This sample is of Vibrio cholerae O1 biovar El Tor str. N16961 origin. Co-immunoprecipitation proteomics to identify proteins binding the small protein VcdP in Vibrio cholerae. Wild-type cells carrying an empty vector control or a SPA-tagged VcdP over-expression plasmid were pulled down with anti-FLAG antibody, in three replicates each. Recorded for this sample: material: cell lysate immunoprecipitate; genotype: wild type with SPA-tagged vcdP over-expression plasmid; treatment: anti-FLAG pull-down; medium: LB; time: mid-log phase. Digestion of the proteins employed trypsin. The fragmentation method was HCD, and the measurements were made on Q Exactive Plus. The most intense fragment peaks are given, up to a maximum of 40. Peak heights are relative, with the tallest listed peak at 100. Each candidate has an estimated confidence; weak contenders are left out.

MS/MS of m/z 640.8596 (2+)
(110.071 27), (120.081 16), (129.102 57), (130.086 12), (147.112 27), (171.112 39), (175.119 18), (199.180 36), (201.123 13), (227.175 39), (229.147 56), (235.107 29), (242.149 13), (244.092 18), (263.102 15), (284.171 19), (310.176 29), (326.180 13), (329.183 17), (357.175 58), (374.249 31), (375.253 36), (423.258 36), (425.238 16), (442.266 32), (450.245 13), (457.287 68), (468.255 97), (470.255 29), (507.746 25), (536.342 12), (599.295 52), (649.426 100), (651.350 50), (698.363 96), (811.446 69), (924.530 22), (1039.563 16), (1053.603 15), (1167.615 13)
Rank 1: LGADLIVMPSHK (prob. 90%)
Mods: none
Formula: C57H97N15O16S
Calculated mass: 1279.6958 Da
Precursor mass error: +6.9 ppm
Share of listed intensity explained: 58%
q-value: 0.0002
Source protein: Universal stress protein (VC_0428, Q9KUT7)
Residues: 103-114
Taxon: Vibrio cholerae
Order not shown by the fragments: P9-S10
Ion assignments:
* 110.071 = imm H
* 129.102 = y1-H2O
* 130.086 = y1-NH3
* 147.112 = y1
* 171.112 = b2
* 199.180 = internal-LI-CO
* 227.175 = internal-LI
* 242.149 = b3
* 244.092 = internal-GAD
* 284.171 = y2
* 329.183 = a4
* 357.175 = b4
* 442.266 = a5
* 450.245 = y4-H2O
* 468.255 = y4
* 470.255 = b5
* 599.295 = y5
* 698.363 = y6
* 811.446 = y7
* 924.530 = y8
* 1039.563 = y9
* 1167.615 = y11